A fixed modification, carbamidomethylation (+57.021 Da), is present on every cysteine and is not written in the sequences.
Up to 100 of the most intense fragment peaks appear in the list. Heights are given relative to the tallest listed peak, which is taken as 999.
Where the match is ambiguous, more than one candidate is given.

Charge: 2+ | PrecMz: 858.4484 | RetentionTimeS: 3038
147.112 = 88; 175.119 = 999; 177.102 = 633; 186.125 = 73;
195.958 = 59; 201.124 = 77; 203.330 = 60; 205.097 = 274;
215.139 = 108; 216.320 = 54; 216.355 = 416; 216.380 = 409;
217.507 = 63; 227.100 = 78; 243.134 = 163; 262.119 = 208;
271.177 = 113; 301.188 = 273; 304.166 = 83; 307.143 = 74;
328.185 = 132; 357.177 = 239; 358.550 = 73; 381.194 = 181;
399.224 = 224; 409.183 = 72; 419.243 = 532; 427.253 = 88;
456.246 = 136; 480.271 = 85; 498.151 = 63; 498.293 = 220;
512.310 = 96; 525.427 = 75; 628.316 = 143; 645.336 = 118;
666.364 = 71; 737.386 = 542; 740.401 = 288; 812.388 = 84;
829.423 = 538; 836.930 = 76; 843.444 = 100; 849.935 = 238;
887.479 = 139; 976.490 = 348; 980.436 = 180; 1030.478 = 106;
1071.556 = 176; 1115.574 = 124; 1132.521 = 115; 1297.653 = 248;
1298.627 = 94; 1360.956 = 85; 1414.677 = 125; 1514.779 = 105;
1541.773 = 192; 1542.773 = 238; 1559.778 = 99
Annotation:
175.12: y1+
215.14: a2+
227.10: int PE
243.13: b2+
271.18: y2-NH3+
357.18: b3+
419.24: y3+
456.25: b4+
628.32: y5-NH3+
645.34: y5+
737.39: y12++
740.40: b6+
812.39: y7-NH3+
829.42: y7+
849.94: prec-NH3++
887.48: b7+
976.49: y8+
1071.56: b9+
1115.57: y9-NH3+
1297.65: b11+
1541.77: b13+
1542.77: b13+ iso1
Rank 1: LENVQRFPSPEMIR, probability 0.99
Calculated monoisotopic mass: 1714.8825 Da | Precursor error: -0.1 ppm | Share of listed intensity explained: 52% | Protein: Secretogranin-2 (SCG2, P20616) | Residues: 44-57 | Measured neutral mass: 1714.882 Da | Order not fixed by the main ion series: L1-E2, Q5-R6, P8-S9, P10-E11, M12-I13

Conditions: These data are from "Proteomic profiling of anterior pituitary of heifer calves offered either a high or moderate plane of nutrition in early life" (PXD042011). Species of origin: Bos taurus. The sample: material: anterior pituitary; time: 21 weeks of age. Protein digestion was performed with trypsin. Fragmentation was carried out by HCD, with Q Exactive HF as the instrument.